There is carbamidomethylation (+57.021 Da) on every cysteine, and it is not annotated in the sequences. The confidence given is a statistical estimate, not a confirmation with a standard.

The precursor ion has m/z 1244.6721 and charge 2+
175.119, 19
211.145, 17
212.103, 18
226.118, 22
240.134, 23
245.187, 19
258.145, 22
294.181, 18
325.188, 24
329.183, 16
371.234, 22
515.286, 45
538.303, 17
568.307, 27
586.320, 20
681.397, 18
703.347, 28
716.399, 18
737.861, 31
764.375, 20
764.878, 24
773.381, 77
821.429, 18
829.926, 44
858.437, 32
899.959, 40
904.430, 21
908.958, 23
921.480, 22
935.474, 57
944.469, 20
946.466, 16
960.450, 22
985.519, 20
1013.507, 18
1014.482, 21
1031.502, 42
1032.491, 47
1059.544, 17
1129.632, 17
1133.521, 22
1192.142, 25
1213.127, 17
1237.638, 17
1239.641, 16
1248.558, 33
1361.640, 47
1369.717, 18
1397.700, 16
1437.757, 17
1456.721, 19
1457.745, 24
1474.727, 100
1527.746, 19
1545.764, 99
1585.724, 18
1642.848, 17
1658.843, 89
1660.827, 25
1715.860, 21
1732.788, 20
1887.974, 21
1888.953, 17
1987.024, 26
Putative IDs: {"KSEAVGMSNQTDLLALGTAVGSILL": "high, 99%"}
PTMs: none; Error: +1.7 ppm; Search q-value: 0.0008; Species: Homo sapiens; Specificity: one end was not made by the enzyme; Stretches of unproven order: K1-V5, G6-M7, S8-N9, G21-I23
Assigned peaks:
175.119, 19 [none]
211.145, 17 [none]
212.103, 18 [none]
226.118, 22 [none]
240.134, 23 [int GSI-H2O]
245.187, 19 [y2+]
258.145, 22 [int GSI]
294.181, 18 [none]
325.188, 24 [none]
329.183, 16 [int GTAV]
371.234, 22 [none]
515.286, 45 [b5+]
538.303, 17 [none]
568.307, 27 [none]
586.320, 20 [none]
681.397, 18 [none]
703.347, 28 [b7+]
716.399, 18 [none]
737.861, 31 [b14++]
764.375, 20 [b15-H2O++]
764.878, 24 [b15-NH3++]
773.381, 77 [b15++]
821.429, 18 [none]
829.926, 44 [b16++]
858.437, 32 [b17++]
899.959, 40 [b18-H2O++]
904.430, 21 [b9+]
908.958, 23 [b18++]
921.480, 22 [none]
935.474, 57 [b19-H2O++]
944.469, 20 [b19++]
946.466, 16 [none]
960.450, 22 [none]
985.519, 20 [none]
1013.507, 18 [b21-H2O++]
1014.482, 21 [b10-H2O+]
1031.502, 42 [none]
1032.491, 47 [b10+]
1059.544, 17 [none]
1129.632, 17 [none]
1133.521, 22 [b11+]
1192.142, 25 [none]
1213.127, 17 [none]
1237.638, 17 [none]
1239.641, 16 [none]
1248.558, 33 [b12+]
1361.640, 47 [b13+]
1369.717, 18 [none]
1397.700, 16 [none]
1437.757, 17 [none]
1456.721, 19 [b14-H2O+]
1457.745, 24 [none]
1474.727, 100 [b14+]
1527.746, 19 [b15-H2O+]
1545.764, 99 [b15+]
1585.724, 18 [none]
1642.848, 17 [none]
1658.843, 89 [b16+]
1660.827, 25 [none]
1715.860, 21 [b17+]
1732.788, 20 [none]
1887.974, 21 [b19+]
1888.953, 17 [none]
1987.024, 26 [b20+]

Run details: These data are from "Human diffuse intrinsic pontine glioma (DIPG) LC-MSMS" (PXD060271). The sample material stems from Homo sapiens. Conditions of this sample: material: cells; extract: anti-Flag immunoprecipitation. Cleaved with trypsin. Instrument = Q Exactive HF; fragmentation = HCD.